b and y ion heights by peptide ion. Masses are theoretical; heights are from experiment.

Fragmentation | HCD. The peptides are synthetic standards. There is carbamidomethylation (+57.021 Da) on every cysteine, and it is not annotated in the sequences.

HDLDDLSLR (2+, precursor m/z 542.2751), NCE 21
```
175.12;20 "y1"
253.09;93 "b2"
366.18;19 "b3"
481.20;23 "b4"
488.32;48 "y4"
596.23;43 "b5"
603.35;30 "y5"
718.37;34 "y6"
831.46;97 "y7"
909.43;6 "b8"
946.48;100 "y8"
```

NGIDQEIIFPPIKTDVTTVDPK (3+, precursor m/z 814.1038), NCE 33
```
147.11;15 "y1"
172.07;41 "b2"
244.17;100 "y2"
285.16;25 "b3"
359.19;4 "y3"
400.18;3 "b4"
657.37;8 "y12²⁺"
705.90;56 "y13²⁺"
759.42;7 "y7"
779.43;16 "y14²⁺"
835.97;5 "y15²⁺"
892.51;11 "y16²⁺"
975.50;6 "y9"
1078.58;10 "y19²⁺"
1103.59;5 "y10"
1313.73;6 "y12"
1410.78;19 "y13"
1557.85;4 "y14"
```

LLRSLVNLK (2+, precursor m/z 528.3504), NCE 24
```
147.11;58 "y1"
227.18;7 "b2"
260.20;31 "y2"
374.24;18 "y3"
383.28;9 "b3"
398.76;25 "b7²⁺"
455.30;19 "b8²⁺"
682.46;35 "b6"
796.50;89 "b7"
909.59;100 "b8"
```

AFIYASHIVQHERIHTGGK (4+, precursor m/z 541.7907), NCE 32
```
147.11;8 "y1"
204.13;5 "y2"
219.11;37 "b2"
261.16;11 "y3"
332.20;5 "b3"
362.20;11 "y4"
384.73;2 "y7²⁺"
449.25;2 "y8²⁺"
499.26;6 "y5"
504.61;19 "y13³⁺"
517.78;5 "y9²⁺"
518.27;4 "b13³⁺"
533.62;27 "y14³⁺"
557.30;38 "y15³⁺"
581.81;5 "y10²⁺"
611.66;100 "y16³⁺"
631.34;31 "y11²⁺"
649.35;52 "y17³⁺"
654.34;2 "b17³⁺"
687.88;34 "y12²⁺"
698.37;8 "y18³⁺"
756.41;25 "y13²⁺"
768.45;3 "y7"
799.93;31 "y14²⁺"
835.45;60 "y15²⁺"
897.49;2 "y8"
916.98;30 "y16²⁺"
1034.55;5 "y9"
1162.61;3 "y10"
1261.68;6 "y11"
1374.76;2 "y12"
```

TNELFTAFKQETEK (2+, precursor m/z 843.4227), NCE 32
```
147.11;12 "y1"
216.10;62 "b2"
276.16;5 "y2"
345.14;100 "b3"
377.20;11 "y3"
455.24;3 "y7²⁺"
458.22;25 "b4"
490.76;2 "y8²⁺"
506.25;10 "y4"
541.28;4 "y9²⁺"
605.29;6 "b5"
614.81;9 "y10²⁺"
634.30;20 "y5"
671.36;9 "y11²⁺"
706.34;4 "b6"
735.88;8 "y12²⁺"
762.40;20 "y6"
777.38;2 "b7"
792.90;5 "y13²⁺"
909.47;30 "y7"
924.45;2 "b8"
980.50;32 "y8"
1081.55;57 "y9"
1180.60;3 "b10"
1228.62;60 "y10"
1309.64;2 "b11"
1341.70;15 "y11"
1410.69;1 "b12"
1470.75;6 "y12"
```

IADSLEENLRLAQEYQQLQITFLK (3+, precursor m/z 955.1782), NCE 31
```
147.11;28 "y1"
185.13;83 "b2"
260.20;33 "y2"
300.16;63 "b3"
387.19;51 "b4"
407.27;47 "y3"
500.27;16 "b5"
508.31;73 "y4"
571.30;18 "b10²⁺"
621.40;39 "y5"
627.84;7 "b11²⁺"
629.31;12 "b6"
663.36;7 "b12²⁺"
727.39;13 "b13²⁺"
749.46;50 "y6"
758.36;5 "b7"
791.91;17 "b14²⁺"
862.54;52 "y7"
872.40;11 "b8"
873.44;7 "b15²⁺"
937.47;12 "b16²⁺"
940.03;18 "y15²⁺"
985.48;7 "b9"
990.60;59 "y8"
996.57;14 "y16²⁺"
1001.50;9 "b17²⁺"
1053.59;32 "y17²⁺"
1118.11;46 "y18²⁺"
1141.58;25 "b10"
1182.63;100 "y19²⁺"
1239.17;32 "y20²⁺"
1254.67;11 "b11"
1281.72;32 "y10"
1282.69;64 "y21²⁺"
1325.71;26 "b12"
1340.20;82 "y22²⁺"
1375.72;36 "y23²⁺"
1410.76;18 "y11"
1453.76;12 "b13"
1538.82;8 "y12"
1582.81;14 "b14"
```

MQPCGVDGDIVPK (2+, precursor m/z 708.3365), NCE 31
```
147.11;5 "y1"
244.17;74 "y2"
260.11;48 "b2"
343.23;6 "y3"
456.32;7 "y4"
571.34;1 "y5"
578.79;100 "y11²⁺"
628.37;13 "y6"
743.39;12 "y7"
842.46;4 "y8"
899.48;25 "y9"
1059.51;14 "y10"
1156.57;81 "y11"
```